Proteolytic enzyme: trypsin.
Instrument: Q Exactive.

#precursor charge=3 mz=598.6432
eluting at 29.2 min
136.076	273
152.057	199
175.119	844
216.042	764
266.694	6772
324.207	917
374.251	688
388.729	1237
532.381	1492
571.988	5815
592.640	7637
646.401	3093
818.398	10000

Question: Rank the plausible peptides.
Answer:
1. (+229.16)-TTTIY(+79.97)EEDK(+229.16)R (95%)

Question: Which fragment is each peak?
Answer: 136.076 -> imm(Y); 175.119 -> y1; 216.042 -> imm(Y(ph)); 266.694 -> y2^2+; 324.207 -> y3^2+; 388.729 -> y4^2+; 532.381 -> y2; 592.640 -> precursor-H2O^3+; 646.401 -> b4

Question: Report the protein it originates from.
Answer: Kinesin-like protein KIF23 (KIF23, Q02241), residues 578 to 587.

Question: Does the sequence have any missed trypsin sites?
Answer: The chain stayed uncut after K9, which makes 1.

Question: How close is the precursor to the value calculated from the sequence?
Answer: Referenced to the computed m/z of 598.6411, the error is +3.6 ppm.